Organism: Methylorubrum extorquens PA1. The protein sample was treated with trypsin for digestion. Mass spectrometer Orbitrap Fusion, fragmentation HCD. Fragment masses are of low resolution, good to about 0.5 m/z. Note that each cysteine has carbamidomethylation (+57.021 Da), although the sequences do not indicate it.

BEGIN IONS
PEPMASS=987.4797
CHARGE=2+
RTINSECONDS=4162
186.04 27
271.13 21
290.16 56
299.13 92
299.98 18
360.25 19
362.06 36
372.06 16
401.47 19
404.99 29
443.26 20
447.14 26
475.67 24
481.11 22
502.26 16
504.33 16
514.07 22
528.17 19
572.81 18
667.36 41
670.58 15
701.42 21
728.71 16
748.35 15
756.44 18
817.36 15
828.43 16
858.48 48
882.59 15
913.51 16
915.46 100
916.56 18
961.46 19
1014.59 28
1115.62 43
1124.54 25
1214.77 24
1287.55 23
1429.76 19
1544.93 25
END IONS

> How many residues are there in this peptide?
19 residues.

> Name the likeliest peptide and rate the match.
  MDDIVADVTVGPATSTPER (prob. 0.99)

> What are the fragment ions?
362.06 b3, 401.47 y3, 447.14 a4, 502.26 y4, 858.48 y8, 915.46 y9, 916.56 y9 iso1, 1014.59 y10, 1115.62 y11, 1214.77 y12

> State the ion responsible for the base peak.
The ion observed at m/z 915.46 is y9. It represents the last 9 residues (GPATSTPER), charge 1+.

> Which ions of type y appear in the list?
y3, y4, y8, y9, y10, y11 and y12.

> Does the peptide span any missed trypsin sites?
No missed sites.

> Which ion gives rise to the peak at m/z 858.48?
m/z 858.48 is due to y8, that is, the last 8 residues (PATSTPER), charge 1+.